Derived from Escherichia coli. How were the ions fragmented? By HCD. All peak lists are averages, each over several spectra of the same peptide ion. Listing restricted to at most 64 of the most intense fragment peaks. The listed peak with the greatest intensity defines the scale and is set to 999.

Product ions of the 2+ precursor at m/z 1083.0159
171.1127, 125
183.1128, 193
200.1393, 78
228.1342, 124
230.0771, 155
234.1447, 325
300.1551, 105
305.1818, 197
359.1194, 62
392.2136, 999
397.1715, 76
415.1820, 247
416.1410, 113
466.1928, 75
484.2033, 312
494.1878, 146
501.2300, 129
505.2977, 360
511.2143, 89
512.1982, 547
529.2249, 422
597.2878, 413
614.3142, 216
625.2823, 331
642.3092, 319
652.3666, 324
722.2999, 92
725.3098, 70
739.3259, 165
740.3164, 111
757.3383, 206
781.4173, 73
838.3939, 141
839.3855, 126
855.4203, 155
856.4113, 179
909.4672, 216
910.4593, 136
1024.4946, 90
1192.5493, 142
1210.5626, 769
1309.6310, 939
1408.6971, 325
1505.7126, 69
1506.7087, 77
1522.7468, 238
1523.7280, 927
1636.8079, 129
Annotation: {"y2+ +SK": 234.14, "y3+ +A": 305.18, "y4+ +S": 392.21, "y5+ +I": 505.30, "y6+ +F": 652.37, "y8+ +EQ": 909.47, "y9+ +N[Deamidated]": 1024.49, "y11+ +EG": 1210.56, "y12+ +V": 1309.63, "y13+ +V": 1408.70, "y14+ +N[Deamidated]": 1523.73, "y15+ +I": 1636.81, "b2+ +LG": 171.11, "b3+ +E": 300.16, "b4+ +D": 415.18, "b5+ +N": 529.22, "b6+ +I": 642.31, "b7+ +N[Deamidated]": 757.34, "b8+ +V": 856.41, "y11-H2O+": 1192.55, "y14-H2O+": 1505.71, "y14-NH3+": 1506.71, "b4-H2O+": 397.17, "b5-H2O+": 511.21, "b5-NH3+": 512.20, "b6-NH3+": 625.28, "b7-H2O+": 739.33, "b7-NH3+": 740.32, "b8-H2O+": 838.39, "b8-NH3+": 839.39, "a5+": 501.23, "a6+": 614.31, "NI-CO internal": 200.14, "NI internal": 228.13, "DN internal": 230.08, "EDN internal": 359.12, "GEDN internal": 416.14, "y8+ M+1": 910.46}
Proposed sequence: LGEDNIN[Deamidated]VVEGN[Deamidated]EQFISASK
How sure: 98%
Lower-ranked matches: none close
Mods: deamidation on N7 and deamidation on N12
Elemental formula: C92H145N23O37
Backbone bonds with an ion: 15 of 19
Order not shown by the fragments: L1-G2, E10-G11, E13-Q14, S19-K20